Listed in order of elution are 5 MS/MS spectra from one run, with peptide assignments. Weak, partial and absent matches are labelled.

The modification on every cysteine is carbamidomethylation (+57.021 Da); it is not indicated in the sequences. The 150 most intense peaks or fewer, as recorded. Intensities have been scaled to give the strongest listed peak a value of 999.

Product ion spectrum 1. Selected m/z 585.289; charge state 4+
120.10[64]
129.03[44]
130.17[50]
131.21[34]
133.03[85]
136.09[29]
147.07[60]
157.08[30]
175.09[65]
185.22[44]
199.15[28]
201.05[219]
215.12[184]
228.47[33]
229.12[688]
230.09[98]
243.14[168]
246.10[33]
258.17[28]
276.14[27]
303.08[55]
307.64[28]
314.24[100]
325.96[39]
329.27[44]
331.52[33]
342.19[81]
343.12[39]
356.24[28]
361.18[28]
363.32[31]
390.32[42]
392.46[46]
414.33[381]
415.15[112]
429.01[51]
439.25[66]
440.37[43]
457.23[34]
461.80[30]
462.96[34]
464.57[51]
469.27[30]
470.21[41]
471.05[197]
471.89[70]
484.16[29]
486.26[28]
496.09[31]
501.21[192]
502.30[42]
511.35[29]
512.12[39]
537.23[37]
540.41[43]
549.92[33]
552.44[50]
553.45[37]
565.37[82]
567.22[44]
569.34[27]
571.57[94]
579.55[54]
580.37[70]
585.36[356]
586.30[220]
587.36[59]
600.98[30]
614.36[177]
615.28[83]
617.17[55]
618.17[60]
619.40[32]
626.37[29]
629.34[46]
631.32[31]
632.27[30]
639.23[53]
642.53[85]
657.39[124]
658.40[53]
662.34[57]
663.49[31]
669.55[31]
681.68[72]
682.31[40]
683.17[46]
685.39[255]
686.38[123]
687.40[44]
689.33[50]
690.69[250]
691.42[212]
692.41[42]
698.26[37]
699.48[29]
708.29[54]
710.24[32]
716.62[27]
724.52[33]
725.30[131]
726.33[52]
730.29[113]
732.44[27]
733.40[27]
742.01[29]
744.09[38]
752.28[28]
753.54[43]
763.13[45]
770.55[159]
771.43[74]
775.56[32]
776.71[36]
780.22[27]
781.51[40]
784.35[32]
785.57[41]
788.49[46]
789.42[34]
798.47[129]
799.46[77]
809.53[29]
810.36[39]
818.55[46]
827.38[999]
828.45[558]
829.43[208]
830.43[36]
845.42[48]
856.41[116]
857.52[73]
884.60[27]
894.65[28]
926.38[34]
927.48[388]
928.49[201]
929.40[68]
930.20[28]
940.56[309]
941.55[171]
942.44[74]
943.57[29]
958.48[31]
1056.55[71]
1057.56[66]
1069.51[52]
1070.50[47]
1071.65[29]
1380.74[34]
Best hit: DRTQIAICPN[Deamidated]NHEVHIYEK (low); or DRTQIAICPNN[Deamidated]HEVHIYEK (low)
The peaks do not settle the modification site.
Fragment annotation (first sequence):
- y13++, 827.38
- b8-H2O, 940.56
- b6, 685.39
- y11++, 690.69
- b4, 501.21
- b5, 614.36
- b8-H2O M+1, 941.55
- b7, 798.47
- a6, 657.39
- b6 M+1, 686.38
- y10++, 642.53
- b5 M+1, 615.28
- b7 M+1, 799.46
- y3, 439.25
- y1, 147.07
- y5, 689.33
- y6, 788.49
- b4 M+1, 502.30
- y11, 1380.74
- b8, 958.48
- immonium Y, 136.09
- y2, 276.14

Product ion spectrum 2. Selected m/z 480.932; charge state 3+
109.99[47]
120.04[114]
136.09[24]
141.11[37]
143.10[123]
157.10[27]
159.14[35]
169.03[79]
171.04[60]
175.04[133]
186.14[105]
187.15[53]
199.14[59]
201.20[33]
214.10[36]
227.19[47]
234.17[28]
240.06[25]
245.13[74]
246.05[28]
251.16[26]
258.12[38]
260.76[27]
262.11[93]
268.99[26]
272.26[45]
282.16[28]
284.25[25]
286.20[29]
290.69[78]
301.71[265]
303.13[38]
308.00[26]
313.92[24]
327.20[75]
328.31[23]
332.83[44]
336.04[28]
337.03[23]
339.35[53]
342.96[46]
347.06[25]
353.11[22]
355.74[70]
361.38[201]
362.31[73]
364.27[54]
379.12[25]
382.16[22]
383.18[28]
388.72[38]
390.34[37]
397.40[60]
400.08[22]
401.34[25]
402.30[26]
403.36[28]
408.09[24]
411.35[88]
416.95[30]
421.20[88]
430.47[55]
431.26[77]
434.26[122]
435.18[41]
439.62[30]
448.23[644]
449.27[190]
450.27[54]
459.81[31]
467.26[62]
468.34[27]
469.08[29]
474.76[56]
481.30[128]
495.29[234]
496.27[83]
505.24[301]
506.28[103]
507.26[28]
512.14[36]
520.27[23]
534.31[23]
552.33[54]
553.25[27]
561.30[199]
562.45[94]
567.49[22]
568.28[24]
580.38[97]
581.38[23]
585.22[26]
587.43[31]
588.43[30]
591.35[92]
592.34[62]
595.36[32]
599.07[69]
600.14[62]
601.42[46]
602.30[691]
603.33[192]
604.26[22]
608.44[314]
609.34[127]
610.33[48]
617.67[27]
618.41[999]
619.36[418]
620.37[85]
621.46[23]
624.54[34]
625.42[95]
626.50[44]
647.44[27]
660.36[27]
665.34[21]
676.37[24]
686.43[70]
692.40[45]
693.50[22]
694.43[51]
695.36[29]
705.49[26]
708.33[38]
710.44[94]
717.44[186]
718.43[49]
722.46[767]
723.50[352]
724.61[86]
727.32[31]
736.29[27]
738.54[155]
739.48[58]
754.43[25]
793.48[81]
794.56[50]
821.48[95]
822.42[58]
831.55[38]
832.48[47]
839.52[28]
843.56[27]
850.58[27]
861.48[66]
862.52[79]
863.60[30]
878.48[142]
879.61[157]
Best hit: ILHGLGFTPAMQR (fairly high)
Fragment annotation:
- y5, 602.30
- y4, 505.24
- y5++, 301.71
- b10-H2O++, 495.29
- y5 M+1, 603.33
- b7, 738.54
- y1, 175.04
- y3, 434.26
- immonium F, 120.04
- y4 M+1, 506.28
- b8-H2O, 821.48
- b6, 591.35
- b4, 421.20
- b8-H2O++, 411.35
- b7 M+1, 739.48
- b8-H2O M+1, 822.42
- b3, 364.27
- b2, 227.19
- y3 M+1, 435.18
- y2, 303.13
- b8, 839.52
- b5, 534.31

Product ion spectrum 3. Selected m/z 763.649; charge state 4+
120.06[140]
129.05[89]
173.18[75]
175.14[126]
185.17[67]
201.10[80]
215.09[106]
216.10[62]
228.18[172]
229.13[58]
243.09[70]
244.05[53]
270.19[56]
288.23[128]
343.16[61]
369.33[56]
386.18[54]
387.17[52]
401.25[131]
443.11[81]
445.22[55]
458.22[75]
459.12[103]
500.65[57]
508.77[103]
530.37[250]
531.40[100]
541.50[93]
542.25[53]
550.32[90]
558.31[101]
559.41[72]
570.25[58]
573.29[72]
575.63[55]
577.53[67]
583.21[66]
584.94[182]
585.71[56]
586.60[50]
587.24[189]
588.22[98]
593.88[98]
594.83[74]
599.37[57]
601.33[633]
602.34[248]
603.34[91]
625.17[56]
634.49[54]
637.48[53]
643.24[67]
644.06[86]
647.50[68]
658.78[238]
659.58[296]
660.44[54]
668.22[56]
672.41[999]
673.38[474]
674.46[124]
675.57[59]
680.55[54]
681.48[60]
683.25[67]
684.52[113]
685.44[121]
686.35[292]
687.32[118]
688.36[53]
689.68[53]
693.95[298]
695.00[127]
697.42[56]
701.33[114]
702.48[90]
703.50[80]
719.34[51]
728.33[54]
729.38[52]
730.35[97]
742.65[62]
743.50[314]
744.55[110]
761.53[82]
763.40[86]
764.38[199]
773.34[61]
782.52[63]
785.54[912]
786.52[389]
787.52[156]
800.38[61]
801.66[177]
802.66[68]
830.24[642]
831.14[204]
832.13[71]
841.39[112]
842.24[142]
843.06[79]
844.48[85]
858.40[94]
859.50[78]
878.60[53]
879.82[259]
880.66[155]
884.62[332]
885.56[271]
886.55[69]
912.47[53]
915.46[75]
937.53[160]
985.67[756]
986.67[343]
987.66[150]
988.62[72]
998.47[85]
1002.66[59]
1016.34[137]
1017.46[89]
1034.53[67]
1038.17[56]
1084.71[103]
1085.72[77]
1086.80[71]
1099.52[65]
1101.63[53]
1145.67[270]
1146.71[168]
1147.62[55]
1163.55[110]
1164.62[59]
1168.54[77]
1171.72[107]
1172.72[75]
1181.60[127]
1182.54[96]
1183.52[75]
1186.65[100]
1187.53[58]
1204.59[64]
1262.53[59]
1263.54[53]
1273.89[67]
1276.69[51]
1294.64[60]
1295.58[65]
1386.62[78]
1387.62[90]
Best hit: ELASQPDVDGFLVGGASLKPEFVDIINAK with a sodium ion in place of a proton (+21.982 Da) (unlocalised) (low)
Fragment annotation:
- y16++, 830.24
- y25+++, 884.62
- y12++, 693.95
- y10, 1145.67
- y17++, 879.82
- y15++, 801.66
- y10 M+1, 1146.71
- immonium F, 120.06
- b10-H2O, 1016.34
- b4, 401.25
- b11, 1181.60
- b11-H2O, 1163.55
- a2, 215.09
- y5, 558.31
- b11 M+1, 1182.54
- y1-H2O, 129.05
- y2-NH3 or b4++, 201.10
- b2, 243.09
- b10, 1034.53
- b12, 1294.64
- b11-H2O M+1, 1164.62
- b20++, 1002.66
- y20++, 1038.17
- y4, 445.22

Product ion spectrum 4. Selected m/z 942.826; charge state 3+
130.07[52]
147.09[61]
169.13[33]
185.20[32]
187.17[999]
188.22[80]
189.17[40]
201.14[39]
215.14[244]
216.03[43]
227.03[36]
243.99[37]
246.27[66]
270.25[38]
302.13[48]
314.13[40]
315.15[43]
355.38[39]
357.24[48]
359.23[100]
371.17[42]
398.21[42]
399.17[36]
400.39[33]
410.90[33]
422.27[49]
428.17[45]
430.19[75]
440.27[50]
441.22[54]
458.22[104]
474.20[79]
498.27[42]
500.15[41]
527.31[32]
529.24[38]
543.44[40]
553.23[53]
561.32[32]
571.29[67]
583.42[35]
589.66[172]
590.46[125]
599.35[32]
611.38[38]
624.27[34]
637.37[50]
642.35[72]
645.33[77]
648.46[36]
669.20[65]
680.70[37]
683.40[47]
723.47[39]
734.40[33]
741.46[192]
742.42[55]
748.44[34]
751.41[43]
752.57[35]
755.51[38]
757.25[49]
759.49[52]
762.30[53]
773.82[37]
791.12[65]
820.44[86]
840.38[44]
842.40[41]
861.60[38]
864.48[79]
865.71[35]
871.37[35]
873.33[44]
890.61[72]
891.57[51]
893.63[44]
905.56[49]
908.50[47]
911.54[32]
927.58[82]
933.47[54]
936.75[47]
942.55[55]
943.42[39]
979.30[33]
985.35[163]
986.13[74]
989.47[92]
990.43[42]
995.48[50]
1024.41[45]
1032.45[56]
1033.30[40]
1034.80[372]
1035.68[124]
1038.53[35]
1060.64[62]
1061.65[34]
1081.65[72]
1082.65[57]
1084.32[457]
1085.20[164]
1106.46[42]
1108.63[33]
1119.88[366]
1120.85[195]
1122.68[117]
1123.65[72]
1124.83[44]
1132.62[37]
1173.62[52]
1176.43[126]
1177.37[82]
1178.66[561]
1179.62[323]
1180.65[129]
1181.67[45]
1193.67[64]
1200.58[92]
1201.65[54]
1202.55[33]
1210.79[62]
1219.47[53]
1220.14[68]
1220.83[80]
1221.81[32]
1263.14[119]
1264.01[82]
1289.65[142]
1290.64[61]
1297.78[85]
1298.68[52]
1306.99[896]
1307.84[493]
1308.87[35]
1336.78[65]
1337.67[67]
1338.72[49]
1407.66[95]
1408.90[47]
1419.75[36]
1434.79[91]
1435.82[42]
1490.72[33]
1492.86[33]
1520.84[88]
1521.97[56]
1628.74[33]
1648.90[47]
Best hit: TISSSLAVVDLIDAIQPGCINYDLVK with a sodium ion in place of a proton (+21.982 Da) (unlocalised) (fairly high)
Fragment annotation:
- a2, 187.17
- y24++, 1306.99
- y10, 1178.66
- y19++, 1084.32
- y18++, 1034.80
- y20++, 1119.88
- y10 M+1, 1179.62
- b2, 215.14
- b8-H2O, 741.46
- y17++, 985.35
- y11-NH3, 1289.65
- y21++, 1176.43
- y23++, 1263.14
- b5-H2O, 458.22
- y3, 359.23
- b14, 1407.66
- b15, 1520.84
- y24-H2O++, 1297.78
- y9, 1081.65
- b13 M+1, 1337.67
- y2, 246.27
- b13, 1336.78
- y11-NH3 M+1, 1290.64
- y1, 147.09
- y9 M+1, 1082.65
- b15 M+1, 1521.97
- b8-H2O M+1, 742.42
- b8, 759.49
- b10, 995.48
- y5, 637.37
- b3, 302.13
- b16, 1648.90
- y6, 751.41
- y12, 1419.75
- b11, 1108.63
- y13, 1490.72

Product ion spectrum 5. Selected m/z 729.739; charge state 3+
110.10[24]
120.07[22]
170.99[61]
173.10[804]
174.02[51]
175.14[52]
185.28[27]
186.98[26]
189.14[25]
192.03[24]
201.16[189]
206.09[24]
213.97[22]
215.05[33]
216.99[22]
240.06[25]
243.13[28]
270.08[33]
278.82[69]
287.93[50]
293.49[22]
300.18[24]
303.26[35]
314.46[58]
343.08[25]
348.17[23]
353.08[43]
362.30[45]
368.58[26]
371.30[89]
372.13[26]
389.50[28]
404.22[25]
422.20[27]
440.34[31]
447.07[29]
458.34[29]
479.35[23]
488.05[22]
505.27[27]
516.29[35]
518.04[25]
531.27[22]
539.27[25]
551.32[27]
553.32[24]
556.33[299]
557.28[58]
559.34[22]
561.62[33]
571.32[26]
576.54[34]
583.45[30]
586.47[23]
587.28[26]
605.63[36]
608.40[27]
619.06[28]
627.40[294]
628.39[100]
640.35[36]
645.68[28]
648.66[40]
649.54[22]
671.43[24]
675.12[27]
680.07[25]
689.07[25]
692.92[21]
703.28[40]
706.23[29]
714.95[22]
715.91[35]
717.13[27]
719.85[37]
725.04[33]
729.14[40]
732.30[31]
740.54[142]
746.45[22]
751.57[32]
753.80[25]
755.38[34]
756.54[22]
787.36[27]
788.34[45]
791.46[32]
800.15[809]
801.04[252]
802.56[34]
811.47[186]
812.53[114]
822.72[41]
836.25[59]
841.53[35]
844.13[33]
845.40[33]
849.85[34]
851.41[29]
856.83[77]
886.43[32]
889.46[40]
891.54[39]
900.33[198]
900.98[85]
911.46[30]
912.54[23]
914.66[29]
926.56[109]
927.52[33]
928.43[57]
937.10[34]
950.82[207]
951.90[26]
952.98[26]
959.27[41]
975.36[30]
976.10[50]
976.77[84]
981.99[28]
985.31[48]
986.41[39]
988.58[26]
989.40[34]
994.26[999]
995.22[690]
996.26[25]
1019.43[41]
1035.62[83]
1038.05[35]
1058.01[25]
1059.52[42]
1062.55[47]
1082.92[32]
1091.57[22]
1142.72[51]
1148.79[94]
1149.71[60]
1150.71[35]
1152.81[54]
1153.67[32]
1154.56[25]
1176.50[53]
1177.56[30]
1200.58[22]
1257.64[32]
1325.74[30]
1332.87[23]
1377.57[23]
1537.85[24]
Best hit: SISTSLPVLDLIDAIAPNAVR plus a sodium ion in place of a proton (+21.982 Da), site not determined (fairly high)
Fragment annotation:
- y19++, 994.26
- y15++, 800.15
- a2, 173.10
- y5, 556.33
- y6, 627.40
- y18++, 950.82
- y17++, 900.33
- b2, 201.16
- y8, 811.47
- y7, 740.54
- y8 M+1, 812.53
- y9, 926.56
- y6 M+1, 628.39
- b11, 1148.79
- b10, 1035.62
- b11 M+1, 1149.71
- y5 M+1, 557.28
- y11, 1152.81
- y1, 175.14
- y9 M+1, 927.52
- y11 M+1, 1153.67
- b6-H2O, 571.32

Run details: Biological source: Homo sapiens. Digestion enzyme: trypsin. Precursors were fragmented using HCD; instrument: Orbitrap Eclipse. Fragments were measured at unit resolution, so match them within 0.5 m/z.